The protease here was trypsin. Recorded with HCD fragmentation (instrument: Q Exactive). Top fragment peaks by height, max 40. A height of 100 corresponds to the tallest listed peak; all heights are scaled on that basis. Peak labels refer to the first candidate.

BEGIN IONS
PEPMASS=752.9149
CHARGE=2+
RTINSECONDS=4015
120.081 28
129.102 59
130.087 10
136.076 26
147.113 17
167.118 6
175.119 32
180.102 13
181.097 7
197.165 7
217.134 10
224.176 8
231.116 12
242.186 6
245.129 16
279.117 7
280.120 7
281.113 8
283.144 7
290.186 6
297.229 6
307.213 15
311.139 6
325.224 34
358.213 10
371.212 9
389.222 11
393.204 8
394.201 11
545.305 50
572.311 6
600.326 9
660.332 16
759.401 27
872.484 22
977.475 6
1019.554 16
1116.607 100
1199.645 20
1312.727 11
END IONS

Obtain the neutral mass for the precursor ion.
1503.815 Da, from (m/z − 1.00728) × 2.

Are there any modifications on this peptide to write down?
Yes, modified as follows: oxidation on M3.

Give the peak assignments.
y1+ +R (175.12); y4+ +LQE (545.31); y5+ +D (660.33); y6+ +V (759.40); y7+ +I (872.48); y8+ +F (1019.55); y9+ +P (1116.61); b2+ +KL (242.19); b3+ +M(+15.99) (389.22); y10-CH4SO+ (1199.65); y11-CH4SO+ (1312.73); b2-H2O+ (224.18); b3-CH4SO+ (325.22); b3-H2O+ (371.21); int. PF-CO (217.13); int. PF (245.13); int. PFI (358.21); int. PFIVD (572.31); F immonium (120.08)

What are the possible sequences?
KLM(+15.99)PFIVDLQER (secure)

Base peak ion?
m/z 1116.607 is assigned as y9+, that is, the last 9 residues (PFIVDLQER), charge 1+.